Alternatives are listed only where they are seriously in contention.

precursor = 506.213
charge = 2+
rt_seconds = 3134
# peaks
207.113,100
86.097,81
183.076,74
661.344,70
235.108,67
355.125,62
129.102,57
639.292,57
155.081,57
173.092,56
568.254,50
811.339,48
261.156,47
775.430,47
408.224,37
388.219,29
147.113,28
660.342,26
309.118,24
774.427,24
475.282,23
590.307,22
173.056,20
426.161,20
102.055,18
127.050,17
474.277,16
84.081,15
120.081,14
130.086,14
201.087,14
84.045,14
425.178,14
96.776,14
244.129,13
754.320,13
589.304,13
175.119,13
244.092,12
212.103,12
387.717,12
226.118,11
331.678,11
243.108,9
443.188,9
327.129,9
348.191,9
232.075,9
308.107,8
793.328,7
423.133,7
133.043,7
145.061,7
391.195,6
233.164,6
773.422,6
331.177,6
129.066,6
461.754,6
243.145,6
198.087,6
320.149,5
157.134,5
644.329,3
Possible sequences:
1. EAGDAC[+57.0215]FNK, 99%
PTMs: carbamidomethylation on C6
Chemical formula: C41H62N12O16S
Bond coverage: 7 of 8
Order not fixed by the main ion series: E1-A2
Fragment ions: imm E-H2O (84.045); imm K-NH3 (84.081); a1 (102.055); imm F (120.081); y1-H2O (129.102); y1-NH3 (130.086); imm C(cam) (133.043); y1 (147.113); a2 (173.092); b2-H2O (183.076); b2 (201.087); y2-H2O (243.145); internal AGD (244.092); y2-NH3 (244.129); y2 (261.156); y5++ (320.149); b4-H2O (355.125); y3-NH3 (391.195); y3 (408.224); b5-H2O (426.161); y4 (568.254); y5 (639.292); y6 (754.320); y7-H2O (793.328); y7 (811.339)

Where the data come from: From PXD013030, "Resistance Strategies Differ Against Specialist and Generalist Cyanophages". Sample details: organism: Synechococcus; treatment: cyanophage infection. The proteins were cleaved with trypsin. MS2 spectra: HCD, acquired on Q Exactive.